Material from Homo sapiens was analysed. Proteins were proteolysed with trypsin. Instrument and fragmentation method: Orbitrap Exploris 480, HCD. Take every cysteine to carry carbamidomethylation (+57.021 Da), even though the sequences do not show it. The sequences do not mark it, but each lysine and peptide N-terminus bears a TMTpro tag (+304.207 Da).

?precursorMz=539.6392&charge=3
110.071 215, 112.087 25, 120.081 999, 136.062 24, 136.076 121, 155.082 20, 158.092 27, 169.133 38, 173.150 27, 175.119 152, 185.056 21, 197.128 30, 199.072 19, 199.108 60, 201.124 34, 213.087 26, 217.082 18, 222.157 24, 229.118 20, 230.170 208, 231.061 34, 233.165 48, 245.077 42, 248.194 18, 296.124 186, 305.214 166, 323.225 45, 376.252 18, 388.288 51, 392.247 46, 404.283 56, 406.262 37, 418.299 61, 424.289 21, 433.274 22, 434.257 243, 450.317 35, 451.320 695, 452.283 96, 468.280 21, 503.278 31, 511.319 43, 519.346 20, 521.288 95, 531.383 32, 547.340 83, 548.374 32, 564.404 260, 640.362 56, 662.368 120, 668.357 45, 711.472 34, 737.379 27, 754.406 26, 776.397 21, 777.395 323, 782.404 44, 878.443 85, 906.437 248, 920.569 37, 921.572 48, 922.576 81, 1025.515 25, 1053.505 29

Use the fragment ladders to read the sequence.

The precursor sits at m/z 539.6392 with charge 3+, so the neutral mass is 1615.896 Da.

The y-ion series, read from the C-terminus, with a start of 19.018 (water plus a proton):
y1 451.320: +432.302 = K(+304.21)
y2 564.404: +113.084 = L/I
y3 711.472: +147.068 = F
The gap from the last y ion to the whole peptide (MH+) is 905.43, which corresponds to a gap that this step does not resolve

b ladder, starting at 1.007 for a proton, read from the N-terminus:
b1 434.257: +433.250 = E with the terminal +304.21
b2 547.340: +113.083 = L/I
b3 662.368: +115.028 = D
b4 777.395: +115.027 = D
b5 906.437: +129.042 = E
b6 1053.505: +147.068 = F
What remains between the final b ion and the whole peptide (MH+, less water)? 545.39 = possibly K(+304.21) + L/I

For the matched peptide, EIDDEFIK, the calculated mass is 1615.895 Da. Telling L from I takes more than these masses.

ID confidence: 99%
Assignments:
ion	m/z
F immonium	120.081
y1	451.320
b4	777.395
y2	564.404
b5	906.437
b1	434.257
intact tag	305.214
b3	662.368
a5	878.443
b2	547.340
internal-DE	245.077
a1	406.262
internal-DD	231.061
y3	711.472
internal-ID-CO	201.124
b6	1053.505
a6	1025.515
internal-ID	229.118
a2	519.346
internal-DE-CO	217.082